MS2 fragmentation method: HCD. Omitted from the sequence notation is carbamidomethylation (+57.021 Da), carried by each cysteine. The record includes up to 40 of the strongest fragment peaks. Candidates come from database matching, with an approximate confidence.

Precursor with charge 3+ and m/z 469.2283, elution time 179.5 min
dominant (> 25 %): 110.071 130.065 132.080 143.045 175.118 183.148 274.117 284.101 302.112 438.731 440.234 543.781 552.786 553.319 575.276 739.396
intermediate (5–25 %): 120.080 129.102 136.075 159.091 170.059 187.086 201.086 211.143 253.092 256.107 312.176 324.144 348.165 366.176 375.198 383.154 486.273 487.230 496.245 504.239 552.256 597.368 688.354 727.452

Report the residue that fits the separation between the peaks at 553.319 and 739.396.
Measured gap 186.077 versus residue mass 186.079: a match to tryptophan (W).

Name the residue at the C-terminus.
The residue is arginine (R).

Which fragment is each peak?
* 110.071 = imm. H
* 159.091 = imm. W
* 175.118 = y1
* 253.092 = internal DH
* 274.117 = a2
* 284.101 = b2-H2O
* 302.112 = b2
* 312.176 = y2
* 324.144 = internal HW
* 366.176 = internal LDH
* 438.731 = y6²⁺
* 440.234 = y3
* 496.245 = y7²⁺
* 543.781 = y8-H2O²⁺
* 552.256 = internal WLDH
* 552.786 = y8²⁺
* 553.319 = y4
* 739.396 = y5

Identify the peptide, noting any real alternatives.
* DWLDHWLQHR [99%]

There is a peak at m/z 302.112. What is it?
For m/z 302.112, the assignment is b2: the first 2 residues (DW), charge 1+.

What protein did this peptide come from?
Metalloreductase STEAP3 (STEAP3, Q658P3), residues 293 to 302.

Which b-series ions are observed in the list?
b2.